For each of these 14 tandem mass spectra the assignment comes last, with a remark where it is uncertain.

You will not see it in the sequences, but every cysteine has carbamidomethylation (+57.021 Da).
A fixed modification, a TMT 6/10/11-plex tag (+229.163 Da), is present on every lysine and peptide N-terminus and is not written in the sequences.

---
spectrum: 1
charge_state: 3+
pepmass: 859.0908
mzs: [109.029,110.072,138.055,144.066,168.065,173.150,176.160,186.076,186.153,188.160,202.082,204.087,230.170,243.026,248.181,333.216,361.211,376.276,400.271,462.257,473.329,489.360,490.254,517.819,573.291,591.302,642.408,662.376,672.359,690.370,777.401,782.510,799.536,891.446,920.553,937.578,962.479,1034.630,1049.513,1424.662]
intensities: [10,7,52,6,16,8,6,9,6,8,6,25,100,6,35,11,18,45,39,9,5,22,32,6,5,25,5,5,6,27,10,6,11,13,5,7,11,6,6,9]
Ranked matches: no peptide assigned

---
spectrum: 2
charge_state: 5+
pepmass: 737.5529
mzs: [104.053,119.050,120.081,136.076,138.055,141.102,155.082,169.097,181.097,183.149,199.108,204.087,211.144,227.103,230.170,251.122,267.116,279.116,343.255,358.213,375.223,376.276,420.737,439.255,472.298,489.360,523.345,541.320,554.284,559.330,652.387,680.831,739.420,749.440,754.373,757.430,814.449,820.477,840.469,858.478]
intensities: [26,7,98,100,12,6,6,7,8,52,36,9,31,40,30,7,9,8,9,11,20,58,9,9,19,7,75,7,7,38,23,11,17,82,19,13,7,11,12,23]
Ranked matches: no peptide assigned

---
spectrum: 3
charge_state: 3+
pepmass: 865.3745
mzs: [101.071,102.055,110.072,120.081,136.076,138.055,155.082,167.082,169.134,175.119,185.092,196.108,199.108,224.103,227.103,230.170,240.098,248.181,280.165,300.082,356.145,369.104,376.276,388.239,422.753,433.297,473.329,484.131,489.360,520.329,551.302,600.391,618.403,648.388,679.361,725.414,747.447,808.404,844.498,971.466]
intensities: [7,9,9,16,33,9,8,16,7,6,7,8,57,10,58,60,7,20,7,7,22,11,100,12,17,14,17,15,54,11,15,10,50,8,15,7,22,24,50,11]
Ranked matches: not identified

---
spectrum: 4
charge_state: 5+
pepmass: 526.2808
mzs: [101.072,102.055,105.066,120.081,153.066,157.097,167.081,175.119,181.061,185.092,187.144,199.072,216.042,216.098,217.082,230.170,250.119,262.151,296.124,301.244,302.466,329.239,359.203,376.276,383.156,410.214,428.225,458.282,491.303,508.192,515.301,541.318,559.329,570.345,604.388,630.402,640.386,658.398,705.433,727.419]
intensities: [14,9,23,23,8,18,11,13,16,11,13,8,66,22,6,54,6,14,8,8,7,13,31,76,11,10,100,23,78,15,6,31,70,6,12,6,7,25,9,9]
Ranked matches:
- VETVSQPSES(+79.97)PKDTIDK (prob. 60%)
- VETVS(+79.97)QPSESPKDTIDK (prob. 20%)
- VETVSQPS(+79.97)ESPKDTIDK (prob. 15%)
Positional isomers that this scan does not fully resolve.
Labelled peaks (top candidate): {"y2": 491.303, "y1": 376.276, "b3": 559.329, "intact tag": 230.170, "b3-H2O": 541.318, "b4": 658.398, "b2": 458.282, "internal-SQ": 216.098, "internal-PS-CO": 157.097, "imm(Q)": 101.072, "b1": 329.239, "y3": 604.388, "internal-PS": 185.092, "internal-PS-H2O": 167.081, "imm(E)": 102.055, "y4": 705.433, "b5-H2O": 727.419, "a1": 301.244, "internal-SE-H2O": 199.072, "b4-H2O": 640.386, "internal-PKD": 570.345, "a4": 630.402, "internal-SE": 217.082}

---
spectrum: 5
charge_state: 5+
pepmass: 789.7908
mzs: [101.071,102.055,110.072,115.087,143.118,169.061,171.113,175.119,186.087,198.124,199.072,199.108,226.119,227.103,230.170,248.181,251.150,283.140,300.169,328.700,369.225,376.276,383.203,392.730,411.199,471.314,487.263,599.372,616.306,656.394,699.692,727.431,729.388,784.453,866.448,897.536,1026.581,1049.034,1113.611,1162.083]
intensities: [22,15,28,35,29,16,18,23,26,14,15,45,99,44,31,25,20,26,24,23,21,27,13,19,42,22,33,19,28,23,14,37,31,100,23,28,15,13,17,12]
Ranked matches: unidentified

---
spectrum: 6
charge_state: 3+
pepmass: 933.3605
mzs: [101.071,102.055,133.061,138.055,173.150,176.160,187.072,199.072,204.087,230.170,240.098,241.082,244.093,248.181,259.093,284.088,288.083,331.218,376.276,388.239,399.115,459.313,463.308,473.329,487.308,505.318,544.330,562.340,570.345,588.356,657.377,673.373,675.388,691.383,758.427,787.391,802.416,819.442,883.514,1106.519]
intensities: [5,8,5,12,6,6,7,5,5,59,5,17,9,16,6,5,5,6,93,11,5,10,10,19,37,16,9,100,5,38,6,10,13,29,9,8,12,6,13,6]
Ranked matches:
- TGVTST(+79.97)S(+79.97)DS(+79.97)EEEGDDQEGEK (prob. 90%)
- TGVTS(+79.97)TS(+79.97)DS(+79.97)EEEGDDQEGEK (prob. 5%)
Positional isomers that this scan does not fully resolve.
Labelled peaks (top candidate): {"y3": 562.340, "y1": 376.276, "intact tag": 230.170, "b4": 588.356, "b3": 487.308, "y4": 691.383, "internal-EE-H2O": 241.082, "y2": 505.318, "b5": 675.388, "y5-NH3": 802.416, "b2": 388.239, "a3": 459.313, "y4-H2O": 673.373, "b6-H3PO4": 758.427, "internal-DQ": 244.093, "y3-H2O": 544.330, "imm(E)": 102.055, "internal-EG": 187.072, "b1": 331.218, "y5": 819.442, "b5-H2O": 657.377, "y8": 1106.519, "internal-EE": 259.093, "b4-H2O": 570.345, "imm(Q)": 101.071, "internal-GDD": 288.083}

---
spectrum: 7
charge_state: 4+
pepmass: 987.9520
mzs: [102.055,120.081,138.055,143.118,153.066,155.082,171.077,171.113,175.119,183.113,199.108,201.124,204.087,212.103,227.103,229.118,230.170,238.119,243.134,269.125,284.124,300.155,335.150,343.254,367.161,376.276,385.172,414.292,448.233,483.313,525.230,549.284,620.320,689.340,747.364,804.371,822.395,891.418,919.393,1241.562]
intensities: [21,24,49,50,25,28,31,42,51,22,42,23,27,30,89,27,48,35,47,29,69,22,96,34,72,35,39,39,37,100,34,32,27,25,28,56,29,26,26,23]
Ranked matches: no confident match

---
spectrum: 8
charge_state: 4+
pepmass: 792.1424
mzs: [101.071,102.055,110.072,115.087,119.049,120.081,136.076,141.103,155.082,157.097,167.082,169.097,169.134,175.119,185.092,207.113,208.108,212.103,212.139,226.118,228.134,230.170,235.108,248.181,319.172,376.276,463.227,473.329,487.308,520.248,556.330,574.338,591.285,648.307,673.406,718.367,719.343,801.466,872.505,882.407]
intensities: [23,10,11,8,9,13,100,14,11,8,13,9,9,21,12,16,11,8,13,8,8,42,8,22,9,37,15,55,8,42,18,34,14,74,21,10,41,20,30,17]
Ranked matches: no confident match

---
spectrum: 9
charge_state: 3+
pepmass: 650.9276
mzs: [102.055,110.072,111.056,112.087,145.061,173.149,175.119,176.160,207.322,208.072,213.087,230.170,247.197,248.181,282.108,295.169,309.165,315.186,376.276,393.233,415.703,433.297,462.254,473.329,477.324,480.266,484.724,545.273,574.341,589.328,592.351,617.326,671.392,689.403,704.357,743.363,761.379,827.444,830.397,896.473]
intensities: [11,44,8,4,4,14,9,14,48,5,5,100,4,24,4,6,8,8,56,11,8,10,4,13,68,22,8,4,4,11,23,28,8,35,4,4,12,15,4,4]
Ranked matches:
- YSHSGS(+79.97)S(+79.97)S(+79.97)PDTK (prob. 95%)
Labelled peaks: {"intact tag": 230.170, "y2": 477.324, "y1": 376.276, "imm(H)": 110.072, "y4": 689.403, "b3": 617.326, "y3": 592.351, "b2": 480.266, "b5": 761.379, "b1": 393.233, "a3": 589.328, "b6-H3PO4++": 415.703, "y4-H2O": 671.392, "b3++": 309.165, "internal-PD": 213.087, "y3-H2O": 574.341, "b6-H3PO4": 830.397, "b2-H2O": 462.254, "internal-SG": 145.061, "b5-H2O": 743.363, "b4": 704.357}

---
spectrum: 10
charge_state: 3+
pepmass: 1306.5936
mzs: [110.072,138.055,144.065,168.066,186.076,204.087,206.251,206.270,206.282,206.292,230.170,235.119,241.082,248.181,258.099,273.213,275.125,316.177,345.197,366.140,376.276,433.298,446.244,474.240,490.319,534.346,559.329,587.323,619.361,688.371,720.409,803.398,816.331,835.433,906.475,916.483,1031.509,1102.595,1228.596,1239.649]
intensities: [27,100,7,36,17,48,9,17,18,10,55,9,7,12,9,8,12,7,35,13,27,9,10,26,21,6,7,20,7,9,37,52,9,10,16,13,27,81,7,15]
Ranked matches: no confident match

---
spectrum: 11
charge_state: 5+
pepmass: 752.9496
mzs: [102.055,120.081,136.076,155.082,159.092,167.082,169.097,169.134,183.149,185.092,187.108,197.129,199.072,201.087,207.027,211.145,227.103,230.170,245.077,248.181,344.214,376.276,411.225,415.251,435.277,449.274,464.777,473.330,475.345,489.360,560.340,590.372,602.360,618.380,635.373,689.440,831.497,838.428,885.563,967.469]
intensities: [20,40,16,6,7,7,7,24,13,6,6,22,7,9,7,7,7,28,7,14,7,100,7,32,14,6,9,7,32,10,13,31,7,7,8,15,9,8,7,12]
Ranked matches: no confident match

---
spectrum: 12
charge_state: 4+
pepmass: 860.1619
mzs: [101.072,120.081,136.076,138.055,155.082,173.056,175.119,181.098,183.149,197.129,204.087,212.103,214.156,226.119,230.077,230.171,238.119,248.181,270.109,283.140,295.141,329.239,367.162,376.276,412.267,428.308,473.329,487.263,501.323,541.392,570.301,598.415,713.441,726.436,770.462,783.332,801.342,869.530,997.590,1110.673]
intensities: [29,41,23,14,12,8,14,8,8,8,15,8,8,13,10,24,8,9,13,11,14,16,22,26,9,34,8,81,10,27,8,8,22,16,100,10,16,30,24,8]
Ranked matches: unknown

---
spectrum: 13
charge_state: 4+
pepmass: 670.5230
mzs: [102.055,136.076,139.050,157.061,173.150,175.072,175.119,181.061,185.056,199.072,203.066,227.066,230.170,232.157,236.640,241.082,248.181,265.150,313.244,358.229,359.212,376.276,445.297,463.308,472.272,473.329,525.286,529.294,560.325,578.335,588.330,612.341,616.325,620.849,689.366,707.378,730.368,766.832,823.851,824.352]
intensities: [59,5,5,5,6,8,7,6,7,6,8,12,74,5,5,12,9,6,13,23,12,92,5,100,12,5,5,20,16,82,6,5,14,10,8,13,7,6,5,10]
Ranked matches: unknown

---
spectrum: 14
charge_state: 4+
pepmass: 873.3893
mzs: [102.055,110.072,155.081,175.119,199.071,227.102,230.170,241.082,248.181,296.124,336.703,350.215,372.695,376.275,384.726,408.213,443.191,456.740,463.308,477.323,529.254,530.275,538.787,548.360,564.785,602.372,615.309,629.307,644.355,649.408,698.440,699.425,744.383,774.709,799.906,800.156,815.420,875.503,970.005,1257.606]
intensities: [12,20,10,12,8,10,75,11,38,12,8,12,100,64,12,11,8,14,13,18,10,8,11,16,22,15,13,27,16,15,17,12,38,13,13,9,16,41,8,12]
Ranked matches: no reliable match

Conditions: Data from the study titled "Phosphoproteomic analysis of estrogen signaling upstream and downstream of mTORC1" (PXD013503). Source species: Homo sapiens. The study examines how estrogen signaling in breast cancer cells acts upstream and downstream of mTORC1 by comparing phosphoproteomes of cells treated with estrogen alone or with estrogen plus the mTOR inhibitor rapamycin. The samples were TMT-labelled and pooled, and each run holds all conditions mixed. Instrument: Q Exactive.